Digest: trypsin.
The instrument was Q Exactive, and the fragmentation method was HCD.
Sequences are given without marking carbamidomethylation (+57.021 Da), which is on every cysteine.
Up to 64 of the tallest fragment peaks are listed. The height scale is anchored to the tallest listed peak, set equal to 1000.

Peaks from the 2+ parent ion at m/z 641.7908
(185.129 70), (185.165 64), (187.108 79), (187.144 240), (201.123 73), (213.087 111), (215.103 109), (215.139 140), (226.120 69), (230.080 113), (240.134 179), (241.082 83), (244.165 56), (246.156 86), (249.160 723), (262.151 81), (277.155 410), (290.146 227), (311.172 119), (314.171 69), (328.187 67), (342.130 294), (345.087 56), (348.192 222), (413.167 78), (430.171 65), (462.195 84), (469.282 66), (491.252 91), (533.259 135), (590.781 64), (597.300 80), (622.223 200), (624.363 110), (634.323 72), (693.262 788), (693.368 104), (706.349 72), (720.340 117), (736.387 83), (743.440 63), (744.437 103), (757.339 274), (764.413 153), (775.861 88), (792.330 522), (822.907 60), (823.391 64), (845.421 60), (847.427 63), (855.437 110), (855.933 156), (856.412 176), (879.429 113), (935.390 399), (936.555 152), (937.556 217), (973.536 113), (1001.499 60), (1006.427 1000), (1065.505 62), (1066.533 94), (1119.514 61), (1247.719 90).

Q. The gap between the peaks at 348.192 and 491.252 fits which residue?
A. That is a gap of 143.060, so it matches glutamate (E) with methylation (residue mass 143.058).

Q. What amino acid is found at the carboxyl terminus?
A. Arginine (R).

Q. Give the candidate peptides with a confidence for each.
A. YLAE[Methyl]VACGDDR
Est. probability: 90%

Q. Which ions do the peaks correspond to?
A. int. LA = 185.13; int. AE[Methyl]-CO = 187.11; int. AE[Methyl] = 215.10; a2 = 249.16; b2 = 277.16; y2 = 290.15; int. AE[Methyl]V = 314.17; int. LAE[Methyl] = 328.19; b3 = 348.19; y4 = 462.20; b4 = 491.25; y5 = 622.22; y6 = 693.26; y7 = 792.33; y8 = 935.39; y9 = 1006.43; y10 = 1119.51

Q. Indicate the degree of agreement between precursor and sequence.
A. We calculate m/z 641.7903, so the error is +0.9 ppm.